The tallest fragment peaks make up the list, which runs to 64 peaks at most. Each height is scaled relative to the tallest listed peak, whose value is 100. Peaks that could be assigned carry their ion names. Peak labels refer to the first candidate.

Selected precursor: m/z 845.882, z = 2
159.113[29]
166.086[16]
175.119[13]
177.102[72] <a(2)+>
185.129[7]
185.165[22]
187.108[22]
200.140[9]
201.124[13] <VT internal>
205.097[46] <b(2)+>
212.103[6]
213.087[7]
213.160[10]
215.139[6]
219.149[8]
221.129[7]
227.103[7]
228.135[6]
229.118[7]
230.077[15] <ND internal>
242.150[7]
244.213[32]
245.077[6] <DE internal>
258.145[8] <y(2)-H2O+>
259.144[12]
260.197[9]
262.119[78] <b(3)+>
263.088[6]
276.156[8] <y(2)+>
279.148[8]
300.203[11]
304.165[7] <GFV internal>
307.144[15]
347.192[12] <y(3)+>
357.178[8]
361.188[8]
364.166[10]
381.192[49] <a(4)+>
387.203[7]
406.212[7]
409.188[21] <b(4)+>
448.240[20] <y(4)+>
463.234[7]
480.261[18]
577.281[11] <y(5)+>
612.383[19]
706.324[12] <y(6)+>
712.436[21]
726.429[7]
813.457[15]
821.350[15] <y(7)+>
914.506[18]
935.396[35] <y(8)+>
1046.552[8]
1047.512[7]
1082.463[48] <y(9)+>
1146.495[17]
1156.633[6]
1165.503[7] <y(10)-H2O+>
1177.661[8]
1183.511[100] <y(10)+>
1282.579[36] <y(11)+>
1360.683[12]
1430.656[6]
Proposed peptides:
1) GFGFVTFNDEETAEK (0.99)
Formula: C76H107N17O27
Calculated mass: 1689.7522 Da
Matched intensity: 56%
Bond coverage: 12 of 14
Protein: Splicing factor, arginine/serine-rich, putative (EHI_048210, C4M4B2)
Residues the ladder does not order: G1-F2, E14-K15

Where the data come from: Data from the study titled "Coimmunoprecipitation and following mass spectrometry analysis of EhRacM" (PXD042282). Biological source: Entamoeba histolytica HM-1:IMSS. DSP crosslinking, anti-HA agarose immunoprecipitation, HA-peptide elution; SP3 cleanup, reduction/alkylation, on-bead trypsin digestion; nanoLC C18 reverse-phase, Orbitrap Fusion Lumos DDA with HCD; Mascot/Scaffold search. Experimental condition: strain: HM-1:IMSS; material: trophozoites; genotype: HA-EhRacM overexpression; treatment: DSP crosslinking; medium: BIS medium; extract: anti-HA co-immunoprecipitation eluate. Digestion enzyme: trypsin. Measured on Orbitrap Fusion Lumos.